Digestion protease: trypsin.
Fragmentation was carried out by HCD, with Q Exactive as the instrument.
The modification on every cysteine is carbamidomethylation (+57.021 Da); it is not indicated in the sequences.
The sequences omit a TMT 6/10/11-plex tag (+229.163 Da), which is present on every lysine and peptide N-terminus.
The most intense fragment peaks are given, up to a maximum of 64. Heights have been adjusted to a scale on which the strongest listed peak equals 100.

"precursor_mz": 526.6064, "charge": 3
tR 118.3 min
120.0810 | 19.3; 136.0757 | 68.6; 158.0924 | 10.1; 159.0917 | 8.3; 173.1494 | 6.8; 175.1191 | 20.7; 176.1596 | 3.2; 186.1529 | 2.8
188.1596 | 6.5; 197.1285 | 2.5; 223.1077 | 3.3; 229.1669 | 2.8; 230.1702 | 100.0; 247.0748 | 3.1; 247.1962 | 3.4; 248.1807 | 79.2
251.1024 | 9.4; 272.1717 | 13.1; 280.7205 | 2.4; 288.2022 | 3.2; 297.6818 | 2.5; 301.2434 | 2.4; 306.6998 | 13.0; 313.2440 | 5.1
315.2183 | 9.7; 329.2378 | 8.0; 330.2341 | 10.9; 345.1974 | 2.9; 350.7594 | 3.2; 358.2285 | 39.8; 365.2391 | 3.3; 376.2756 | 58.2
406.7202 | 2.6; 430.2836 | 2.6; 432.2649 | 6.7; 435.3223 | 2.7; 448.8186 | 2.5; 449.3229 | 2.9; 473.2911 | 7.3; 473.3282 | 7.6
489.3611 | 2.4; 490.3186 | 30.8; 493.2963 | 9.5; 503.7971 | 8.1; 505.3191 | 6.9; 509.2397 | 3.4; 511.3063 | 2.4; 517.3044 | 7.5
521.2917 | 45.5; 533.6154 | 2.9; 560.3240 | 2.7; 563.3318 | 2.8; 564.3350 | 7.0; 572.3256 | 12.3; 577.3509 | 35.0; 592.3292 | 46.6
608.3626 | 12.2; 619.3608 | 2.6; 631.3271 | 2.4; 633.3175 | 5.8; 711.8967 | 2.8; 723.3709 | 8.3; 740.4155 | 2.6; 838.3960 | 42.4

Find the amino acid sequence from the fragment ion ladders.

From precursor m/z 526.6064 and charge 3+, the neutral mass comes to 1576.797 Da.

y ladder, starting at 19.018 for water plus a proton, read from the C-terminus:
y1 376.2756: +357.2578 = K(+229.16)
y2 490.3186: +114.0430 = N
y3 577.3509: +87.0323 = S
y4 740.4155: +163.0646 = Y
The gap from the last y ion to the whole peptide (MH+) is 837.39, which corresponds to residues not identified by this step

b ladder as read from the N-terminus, with a proton (1.007) as the base:
b1 358.2285: +357.2212 = Q with the terminal +229.16
b2 521.2917: +163.0632 = Y
b3 592.3292: +71.0375 = A
b4 723.3709: +131.0417 = M
b5 838.3960: +115.0251 = D

Match: QYAMDYSNK, calculated mass 1576.796 Da.

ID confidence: confident, 99%
Annotation:
  136.0757 immonium Y
  223.1077 int YS-CO
  230.1702 cleaved tag
  247.0748 int MD
  251.1024 int YS
  330.2341 a1
  358.2285 b1
  376.2756 y1
  473.2911 y2-NH3
  490.3186 y2
  493.2963 a2
  521.2917 b2
  560.3240 y3-NH3
  564.3350 a3
  577.3509 y3
  592.3292 b3
  723.3709 b4
  740.4155 y4
  838.3960 b5